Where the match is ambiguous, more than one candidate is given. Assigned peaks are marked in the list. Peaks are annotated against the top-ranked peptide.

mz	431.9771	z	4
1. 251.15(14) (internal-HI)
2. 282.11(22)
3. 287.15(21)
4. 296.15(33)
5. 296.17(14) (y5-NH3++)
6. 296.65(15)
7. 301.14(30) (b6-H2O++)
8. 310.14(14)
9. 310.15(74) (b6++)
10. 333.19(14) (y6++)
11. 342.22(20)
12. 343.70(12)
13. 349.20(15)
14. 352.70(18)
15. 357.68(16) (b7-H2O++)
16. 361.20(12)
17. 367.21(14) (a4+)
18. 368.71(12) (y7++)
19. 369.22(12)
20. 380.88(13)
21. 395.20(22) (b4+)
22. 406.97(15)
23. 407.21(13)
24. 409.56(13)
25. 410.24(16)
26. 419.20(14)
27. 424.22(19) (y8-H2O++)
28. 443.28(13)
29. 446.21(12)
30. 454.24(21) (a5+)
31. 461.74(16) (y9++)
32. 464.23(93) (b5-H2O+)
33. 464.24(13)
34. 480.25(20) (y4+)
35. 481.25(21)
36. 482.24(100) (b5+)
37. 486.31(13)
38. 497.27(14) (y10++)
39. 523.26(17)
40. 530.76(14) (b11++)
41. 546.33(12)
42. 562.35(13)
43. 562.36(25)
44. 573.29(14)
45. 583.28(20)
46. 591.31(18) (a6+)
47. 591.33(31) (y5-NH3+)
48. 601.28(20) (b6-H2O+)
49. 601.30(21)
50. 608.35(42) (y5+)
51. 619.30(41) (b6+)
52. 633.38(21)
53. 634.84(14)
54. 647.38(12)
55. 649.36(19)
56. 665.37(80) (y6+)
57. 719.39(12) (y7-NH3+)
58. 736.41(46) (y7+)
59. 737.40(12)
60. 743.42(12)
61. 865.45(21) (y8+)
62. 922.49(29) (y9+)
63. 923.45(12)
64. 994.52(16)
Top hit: HSLGSHIAGEAGKRTFG
How sure: 0.99
PTMs: none | Formula: C74H117N25O23 | Monoisotopic mass: 1723.8754 Da | Matched intensity: 59% | Backbone bonds with an ion: 10 of 16 | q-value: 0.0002 | Species: Mus musculus

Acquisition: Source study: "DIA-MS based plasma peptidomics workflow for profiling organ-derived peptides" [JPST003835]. The sample is from Mus musculus. Sample conditions: material: pancreas; extract: endogenous peptide extract. These peptides were analyzed without prior protease digestion. The mass spectrometer was timsTOF HT.